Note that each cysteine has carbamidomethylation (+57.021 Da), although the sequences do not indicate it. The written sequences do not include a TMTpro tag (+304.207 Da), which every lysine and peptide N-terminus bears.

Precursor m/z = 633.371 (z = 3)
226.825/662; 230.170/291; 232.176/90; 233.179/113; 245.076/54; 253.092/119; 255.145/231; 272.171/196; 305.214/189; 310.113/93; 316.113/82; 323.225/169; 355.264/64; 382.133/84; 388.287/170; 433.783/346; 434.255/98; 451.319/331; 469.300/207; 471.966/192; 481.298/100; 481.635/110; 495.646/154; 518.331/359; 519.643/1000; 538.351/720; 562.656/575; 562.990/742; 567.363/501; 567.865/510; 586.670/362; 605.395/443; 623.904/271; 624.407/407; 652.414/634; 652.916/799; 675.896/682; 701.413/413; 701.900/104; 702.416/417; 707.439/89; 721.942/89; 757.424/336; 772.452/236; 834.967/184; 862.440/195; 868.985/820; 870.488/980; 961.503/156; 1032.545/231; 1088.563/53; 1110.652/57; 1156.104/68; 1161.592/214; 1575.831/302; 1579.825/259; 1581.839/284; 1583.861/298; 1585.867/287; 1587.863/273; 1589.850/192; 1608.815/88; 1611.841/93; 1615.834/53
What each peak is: [(255.145, "y2-NH3+"), (272.171, "y2+"), (305.214, "tag ion"), (433.783, "b2++"), (469.300, "b3++"), (675.896, "b7++"), (757.424, "b8++"), (862.440, "y7+"), (961.503, "y8+"), (1032.545, "y9+"), (1161.592, "y10+")]
Matches: {"KEAVNAEYIPR": 0.90}
Modifications: only the fixed ones
Protein's organism: Bdellovibrio bacteriovorus

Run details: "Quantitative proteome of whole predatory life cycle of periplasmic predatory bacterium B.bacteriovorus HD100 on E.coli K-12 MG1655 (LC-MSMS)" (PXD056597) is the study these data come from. Sample: Bdellovibrio bacteriovorus HD100. Sample conditions: strain: HD100 and K-12 MG1655; material: cell pellet; genotype: wild type; medium: Ca/HEPES buffer. The digest was prepared with trypsin. Which instrument? Orbitrap Fusion Lumos.